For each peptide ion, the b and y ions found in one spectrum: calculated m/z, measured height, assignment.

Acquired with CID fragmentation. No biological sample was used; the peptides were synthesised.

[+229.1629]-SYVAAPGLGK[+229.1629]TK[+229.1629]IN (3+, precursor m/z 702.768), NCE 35
peak 317.202 15 b1
peak 480.266 33 b2
peak 531.358 5 y5^2+
peak 559.869 19 y6^2+
peak 579.334 49 b3
peak 603.403 7 y3
peak 616.411 8 y7^2+
peak 644.921 8 y8^2+
peak 650.371 80 b4
peak 721.408 100 b5
peak 728.966 21 y10^2+
peak 752.450 13 b11^2+
peak 764.485 44 y11^2+
peak 814.019 27 y12^2+
peak 818.461 1 b6
peak 875.482 12 b7
peak 895.551 17 y13^2+
peak 931.079 44 b12^2+
peak 987.621 3 b13^2+
peak 988.567 9 b8
peak 1045.588 4 b9
peak 1061.708 3 y5
peak 1118.730 8 y6
peak 1231.814 8 y7
peak 1288.835 3 y8
peak 1385.888 11 y9
peak 1456.925 1 y10

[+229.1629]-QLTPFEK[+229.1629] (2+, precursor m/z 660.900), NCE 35
peak 358.229 33 b1
peak 375.223 1 y4^2+
peak 376.276 17 y1
peak 471.313 28 b2
peak 505.318 7 y2
peak 572.361 56 b3
peak 652.387 14 y3
peak 749.440 100 y4
peak 816.482 4 b5
peak 850.487 35 y5
peak 945.524 15 b6
peak 963.571 35 y6

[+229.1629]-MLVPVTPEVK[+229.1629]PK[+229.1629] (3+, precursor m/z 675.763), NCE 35
peak 361.211 10 b1
peak 376.276 6 y1
peak 415.797 3 y3^2+
peak 465.331 25 y4^2+
peak 473.328 41 y2
peak 474.295 33 b2
peak 529.852 2 y5^2+
peak 573.363 68 b3
peak 578.379 58 y6^2+
peak 628.903 20 y7^2+
peak 670.416 1 b4
peak 726.963 100 y9^2+
peak 769.484 9 b5
peak 776.980 55 b10^2+
peak 825.507 2 b11^2+
peak 830.586 6 y3
peak 833.039 5 y11^2+
peak 870.532 15 b6
peak 929.655 3 y4
peak 1058.697 1 y5
peak 1096.627 4 b8
peak 1155.750 10 y6
peak 1195.696 2 b9
peak 1452.919 3 y9

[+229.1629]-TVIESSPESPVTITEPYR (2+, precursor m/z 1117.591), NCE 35
peak 331.218 7 b1
peak 430.286 30 b2
peak 435.235 26 y3
peak 543.370 30 b3
peak 564.278 3 y4
peak 665.325 21 y5
peak 672.413 51 b4
peak 759.445 32 b5
peak 778.409 9 y6
peak 781.888 1 y14^2+
peak 846.477 49 b6
peak 879.457 11 y7
peak 943.530 2 b7
peak 978.525 1 y8
peak 1072.572 23 b8
peak 1075.578 26 y9
peak 1159.604 14 b9
peak 1162.610 38 y10
peak 1291.653 5 y11
peak 1355.726 10 b11
peak 1388.706 100 y12
peak 1456.773 7 b12
peak 1475.738 31 y13
peak 1562.770 57 y14
peak 1569.857 7 b13
peak 1670.905 5 b14
peak 1691.812 34 y15
peak 1799.948 21 b15
peak 1804.896 29 y16
peak 1903.965 14 y17

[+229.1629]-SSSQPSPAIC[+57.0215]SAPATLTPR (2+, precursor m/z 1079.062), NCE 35
peak 317.202 3 b1
peak 373.219 4 y3
peak 404.234 9 b2
peak 486.303 3 y4
peak 491.266 19 b3
peak 587.351 4 y5
peak 619.325 74 b4
peak 658.388 2 y6
peak 677.861 3 y13^2+
peak 716.378 4 b5
peak 721.377 1 y14^2+
peak 755.441 39 y7
peak 769.903 1 y15^2+
peak 803.410 30 b6
peak 826.478 7 y8
peak 913.510 12 y9
peak 971.500 18 b8
peak 1073.541 3 y10
peak 1084.584 4 b9
peak 1186.625 9 y11
peak 1244.614 5 b10
peak 1257.662 2 y12
peak 1331.646 6 b11
peak 1354.715 38 y13
peak 1402.683 27 b12
peak 1441.747 8 y14
peak 1538.800 100 y15
peak 1570.773 4 b14
peak 1666.858 4 y16
peak 1671.821 2 b15
peak 1753.890 6 y17
peak 1784.905 2 b16
peak 1840.922 4 y18
peak 1885.953 6 b17
peak 1983.005 2 b18

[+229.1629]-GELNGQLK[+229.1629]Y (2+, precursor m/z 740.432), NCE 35
peak 287.192 6 b1
peak 416.234 40 b2
peak 529.318 21 b3
peak 539.339 35 y2
peak 643.361 29 b4
peak 649.895 100 b8^2+
peak 652.423 24 y3
peak 700.383 9 b5
peak 780.482 6 y4
peak 828.441 29 b6
peak 837.503 85 y5
peak 941.525 23 b7
peak 951.546 29 y6
peak 1064.630 26 y7
peak 1193.673 5 y8

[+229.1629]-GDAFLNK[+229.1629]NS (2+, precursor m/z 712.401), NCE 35
peak 287.192 5 b1
peak 402.219 62 b2
peak 402.742 7 y5^2+
peak 473.256 13 b3
peak 577.351 10 y3
peak 602.858 30 b7^2+
peak 620.324 25 b4
peak 659.880 100 b8^2+
peak 691.394 23 y4
peak 733.408 13 b5
peak 804.478 19 y5
peak 847.451 12 b6
peak 951.546 15 y6
peak 1022.583 62 y7
peak 1137.610 6 y8

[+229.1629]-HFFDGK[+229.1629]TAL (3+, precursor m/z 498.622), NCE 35
peak 203.139 5 y2
peak 304.187 5 y3
peak 331.187 24 b3^2+
peak 367.229 29 b1
peak 388.700 67 b4^2+
peak 417.211 33 b5^2+
peak 490.784 33 y7^2+
peak 514.298 19 b2
peak 564.319 10 y8^2+
peak 595.840 100 b6^2+
peak 646.364 33 b7^2+
peak 661.445 19 y4
peak 681.882 33 b8^2+
peak 718.466 19 y5
peak 776.393 5 b4
peak 833.493 24 y6

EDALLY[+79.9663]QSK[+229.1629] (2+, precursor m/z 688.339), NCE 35
peak 245.077 2 b2
peak 316.114 10 b3
peak 376.276 40 y1
peak 429.198 12 b4
peak 463.308 43 y2
peak 474.244 24 y5^2+
peak 530.786 44 y6^2+
peak 542.282 21 b5
peak 566.304 9 y7^2+
peak 591.366 62 y3
peak 623.818 6 y8^2+
peak 785.312 19 b6
peak 834.396 100 y4
peak 913.370 11 b7
peak 947.480 44 y5
peak 1000.402 9 b8
peak 1060.564 4 y6